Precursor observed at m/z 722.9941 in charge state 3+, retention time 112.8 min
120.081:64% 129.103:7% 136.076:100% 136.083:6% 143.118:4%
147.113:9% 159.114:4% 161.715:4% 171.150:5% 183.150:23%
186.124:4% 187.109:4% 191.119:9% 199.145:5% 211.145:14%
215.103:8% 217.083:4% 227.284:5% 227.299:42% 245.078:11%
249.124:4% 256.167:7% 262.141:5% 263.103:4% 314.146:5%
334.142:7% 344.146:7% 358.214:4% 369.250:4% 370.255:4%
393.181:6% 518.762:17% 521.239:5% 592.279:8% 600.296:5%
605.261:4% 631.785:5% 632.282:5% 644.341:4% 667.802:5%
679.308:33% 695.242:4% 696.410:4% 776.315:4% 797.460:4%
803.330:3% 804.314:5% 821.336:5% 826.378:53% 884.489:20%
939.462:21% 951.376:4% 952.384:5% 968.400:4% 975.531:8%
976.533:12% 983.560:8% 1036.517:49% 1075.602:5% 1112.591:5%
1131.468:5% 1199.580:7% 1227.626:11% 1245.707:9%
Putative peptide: VDEFNSEFYPLFSAQMDK
Match probability: 0.99
Share of listed intensity explained: 68%
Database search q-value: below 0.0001
Observed mass: 2165.960 Da
Marked peaks:
imm(F): 120.081
y1-H2O: 129.103
imm(Y): 136.076
y1: 147.113
int(PL-CO): 183.150
a2: 187.109
int(PL): 211.145
b2: 215.103
int(SE): 217.083
int(DE): 245.078
y2: 262.141
b3: 344.146
int(PLF): 358.214
y3: 393.181
y9++: 518.762
y4: 521.239
y5: 592.279
y10++: 600.296
b5: 605.261
int(PLFSAQ): 644.341
y6: 679.308
b7-H2O: 803.330
b7-NH3: 804.314
b7: 821.336
y7: 826.378
y8: 939.462
b8-NH3: 951.376
b8: 968.400
y9: 1036.517
b9: 1131.468
y10: 1199.580

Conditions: Sampled organism(s): Arabidopsis thaliana. Conditions of this sample: strain: Col-0; material: seedlings, 7-day-old; extract: streptavidin pull-down of biotinylated proteins, on-bead trypsin digest. The sample was digested using trypsin. Fragmentation by HCD; spectra measured on Orbitrap Exploris 480.